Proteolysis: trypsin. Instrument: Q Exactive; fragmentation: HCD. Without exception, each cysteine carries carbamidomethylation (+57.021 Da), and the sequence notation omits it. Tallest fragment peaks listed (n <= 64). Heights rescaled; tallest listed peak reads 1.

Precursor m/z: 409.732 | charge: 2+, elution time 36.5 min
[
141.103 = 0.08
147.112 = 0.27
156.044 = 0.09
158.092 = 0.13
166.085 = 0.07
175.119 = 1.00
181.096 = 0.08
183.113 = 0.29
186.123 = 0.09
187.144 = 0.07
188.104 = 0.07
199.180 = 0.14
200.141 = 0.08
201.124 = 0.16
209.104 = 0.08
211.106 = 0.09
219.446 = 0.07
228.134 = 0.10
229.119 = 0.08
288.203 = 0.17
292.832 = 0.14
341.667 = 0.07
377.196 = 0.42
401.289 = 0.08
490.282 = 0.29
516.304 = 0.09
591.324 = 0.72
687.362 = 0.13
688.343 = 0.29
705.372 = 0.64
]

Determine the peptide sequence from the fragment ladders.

The precursor at m/z 409.732, charge 2+, has a neutral mass of 817.449 Da.

Stepping through the y ions from the C-terminus, beginning from water plus a proton (19.018):
y1 175.119: +156.101 = R
y3 377.196: +202.077 = a gap that may be A + M, or D + S, or T + T (this step gives no order)
y4 490.282: +113.086 = L/I
y5 591.324: +101.042 = T
y6 705.372: +114.048 = N
Final y -> MH+: 113.08 = L/I

Reading, N- to C-terminus: LNTL(202.077 Da)R (unresolved stretches are given as masses). Any L could be I.

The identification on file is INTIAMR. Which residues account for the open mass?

AM weighs 202.078, for the gap of 202.077.
Total: 817.448 Da calculated, 817.449 Da from the precursor.

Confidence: secure
Peak identities: y1-NH3 158.092, y1 175.119, a2 200.141, b2-NH3 211.106, b2 228.134, y3 377.196, y4 490.282, y5 591.324, y6-H2O 687.362, y6-NH3 688.343, y6 705.372